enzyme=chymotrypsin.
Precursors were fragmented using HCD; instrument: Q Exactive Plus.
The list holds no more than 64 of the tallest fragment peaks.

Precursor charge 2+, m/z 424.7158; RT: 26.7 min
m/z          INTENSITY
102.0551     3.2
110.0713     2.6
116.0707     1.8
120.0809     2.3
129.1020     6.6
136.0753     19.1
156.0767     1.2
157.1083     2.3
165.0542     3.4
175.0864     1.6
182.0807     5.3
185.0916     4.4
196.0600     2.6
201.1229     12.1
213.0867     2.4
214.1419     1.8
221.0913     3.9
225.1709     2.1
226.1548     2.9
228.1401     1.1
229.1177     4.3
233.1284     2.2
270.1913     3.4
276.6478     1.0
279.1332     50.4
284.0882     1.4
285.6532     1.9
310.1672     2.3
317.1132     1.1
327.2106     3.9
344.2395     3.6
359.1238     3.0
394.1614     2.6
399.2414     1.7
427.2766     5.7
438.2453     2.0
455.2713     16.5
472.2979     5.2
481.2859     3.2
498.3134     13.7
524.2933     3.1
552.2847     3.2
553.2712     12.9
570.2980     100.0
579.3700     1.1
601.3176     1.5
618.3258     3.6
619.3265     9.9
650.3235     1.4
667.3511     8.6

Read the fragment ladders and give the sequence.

Precursor (2+) at m/z 424.7158: neutral mass 847.417 Da.

Series: y; read from: C-terminus; start: water plus a proton (19.018):
y1 182.0807: +163.0629 = Y
y2 279.1332: +97.0525 = P
y3 394.1614: +115.0282 = D
MH+ minus the last y ion: 454.26 = unidentified residues

b series, N-terminal residue first, counted from a proton (1.007):
b2 270.1913: +269.1840 = a gap that could be L/I + R
b3 327.2106: +57.0193 = G
b4 455.2713: +128.0607 = Q
b5 570.2980: +115.0267 = D
b6 667.3511: +97.0531 = P
Final b -> MH+ less water: 163.06 = Y

So far the sequence reads [269.1840]GQDPY, with masses in place of the unread parts.

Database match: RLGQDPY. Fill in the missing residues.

269.1840 = RL (calculated 269.185)
The peptide's calculated mass is 847.419 Da.

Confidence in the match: very strong, 99%
Fragment assignments:
m/z 570.2980: b5
m/z 279.1332: y2
m/z 136.0753: Y immonium
m/z 455.2713: b4
m/z 553.2712: b5-NH3
m/z 667.3511: b6
m/z 427.2766: a4
m/z 182.0807: y1
m/z 185.0916: int(DP-CO)
m/z 327.2106: b3
m/z 270.1913: b2
m/z 552.2847: b5-H2O
m/z 394.1614: y3
m/z 213.0867: int(DP)
m/z 438.2453: b4-NH3
m/z 285.6532: b5²⁺
m/z 650.3235: b6-NH3
m/z 228.1401: b4²⁺
m/z 276.6478: b5-H2O²⁺